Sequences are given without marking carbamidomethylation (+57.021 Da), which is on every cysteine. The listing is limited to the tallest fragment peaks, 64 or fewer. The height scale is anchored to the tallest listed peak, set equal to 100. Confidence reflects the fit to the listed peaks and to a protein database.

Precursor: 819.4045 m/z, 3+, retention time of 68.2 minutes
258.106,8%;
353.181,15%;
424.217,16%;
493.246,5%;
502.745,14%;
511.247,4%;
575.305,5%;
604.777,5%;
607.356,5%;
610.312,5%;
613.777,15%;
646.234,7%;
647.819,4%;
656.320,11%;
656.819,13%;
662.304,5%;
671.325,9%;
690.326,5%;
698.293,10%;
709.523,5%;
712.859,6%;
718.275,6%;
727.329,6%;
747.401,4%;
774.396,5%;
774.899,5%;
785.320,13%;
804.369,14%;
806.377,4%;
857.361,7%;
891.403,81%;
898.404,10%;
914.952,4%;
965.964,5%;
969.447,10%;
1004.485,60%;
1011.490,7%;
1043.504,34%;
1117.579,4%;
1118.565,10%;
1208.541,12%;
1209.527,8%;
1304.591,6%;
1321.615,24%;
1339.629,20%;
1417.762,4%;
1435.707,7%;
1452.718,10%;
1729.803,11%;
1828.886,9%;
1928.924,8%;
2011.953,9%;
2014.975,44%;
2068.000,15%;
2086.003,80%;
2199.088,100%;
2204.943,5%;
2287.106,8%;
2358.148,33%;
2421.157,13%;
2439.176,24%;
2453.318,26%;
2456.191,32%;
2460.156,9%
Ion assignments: 575.305 is y5, 690.326 is y6 +D, 804.369 is y7 +N, 891.403 is y8 +S, 1004.485 is y9 +L, 502.745 is y9 2+, 1117.579 is y10 +L, 1729.803 is y15, 1828.886 is y16 +V, 914.952 is y16 2+, 2014.975 is y18 +SV, 2086.003 is y19 +A, 1043.504 is y19 2+, 2199.088 is y20 +L, 258.106 is b2 +EQ, 613.777 is b11 2+, 1339.629 is b12 +L, 1452.718 is b13 +L, 2068.000 is y19-H2O, 353.181 is b3-H2O, 424.217 is b4-H2O, 511.247 is b5-H2O, 610.312 is b6-H2O, 1208.541 is b11-H2O, 1209.527 is b11-NH3, 604.777 is b11-H2O 2+, 1321.615 is b12-H2O, 1435.707 is b13-NH3, 774.396 is b14-H2O 2+, 774.899 is b14-NH3 2+, 2456.191 is parent
Match: EQLASVVHSCDLLLSNDEAEVK
Conf.: 99%
PTMs: only the fixed ones | Formula: C103H170N28O39S | Precursor error: +0.7 ppm | Explained intensity: 69% | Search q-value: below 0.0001 | Observed mass: 2455.192 Da | Residues the ladder does not order: E1-Q2, S5-V6, H8-D11, E18-K22

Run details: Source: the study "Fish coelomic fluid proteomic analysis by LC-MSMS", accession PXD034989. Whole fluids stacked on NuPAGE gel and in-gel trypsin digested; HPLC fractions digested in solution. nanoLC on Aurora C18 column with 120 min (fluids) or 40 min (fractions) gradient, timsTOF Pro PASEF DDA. The proteins underwent trypsin digestion. Measured on timsTOF Pro.